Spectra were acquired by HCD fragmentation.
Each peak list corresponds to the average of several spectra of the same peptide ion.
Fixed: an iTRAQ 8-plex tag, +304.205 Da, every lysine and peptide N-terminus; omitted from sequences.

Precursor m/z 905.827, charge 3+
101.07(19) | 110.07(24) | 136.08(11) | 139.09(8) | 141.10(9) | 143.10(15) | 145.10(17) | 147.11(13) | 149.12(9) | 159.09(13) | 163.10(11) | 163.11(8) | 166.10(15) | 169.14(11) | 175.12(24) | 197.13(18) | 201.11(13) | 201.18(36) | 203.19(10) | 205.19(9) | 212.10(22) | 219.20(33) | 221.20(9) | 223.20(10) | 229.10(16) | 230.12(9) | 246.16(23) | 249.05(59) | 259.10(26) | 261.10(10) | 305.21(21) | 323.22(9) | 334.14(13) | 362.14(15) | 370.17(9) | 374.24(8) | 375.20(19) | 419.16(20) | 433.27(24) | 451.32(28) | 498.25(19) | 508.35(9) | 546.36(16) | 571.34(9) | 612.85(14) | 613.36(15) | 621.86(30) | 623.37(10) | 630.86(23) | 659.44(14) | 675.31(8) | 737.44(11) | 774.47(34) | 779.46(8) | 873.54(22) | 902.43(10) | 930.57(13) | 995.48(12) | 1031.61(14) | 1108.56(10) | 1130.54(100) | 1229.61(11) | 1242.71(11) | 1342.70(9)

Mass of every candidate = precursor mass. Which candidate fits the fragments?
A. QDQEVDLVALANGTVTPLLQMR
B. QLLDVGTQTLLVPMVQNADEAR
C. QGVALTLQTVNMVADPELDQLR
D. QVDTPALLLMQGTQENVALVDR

Option: B; peptide: QLLDVGTQTLLVPMVQNADEAR. Series b and y, matched ions: 2 for A, 15 for B, 2 for C and 2 for D.

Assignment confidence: high, 99%
Fragment ions: y_10 1130.54 | b_4 774.47 | b_1 433.27 | y_1 175.12 | y_2 246.16 | b_5 873.54 | cleaved tag 305.21 | Q immonium 101.07 | y_3 375.20 | b_2 546.36 | b_3 659.44 | b_7 1031.61 | b_6 930.57 | y_11 1229.61 | b_9-H2O 1242.71 | y_8 902.43 | y_12 1342.70 | y_6 675.31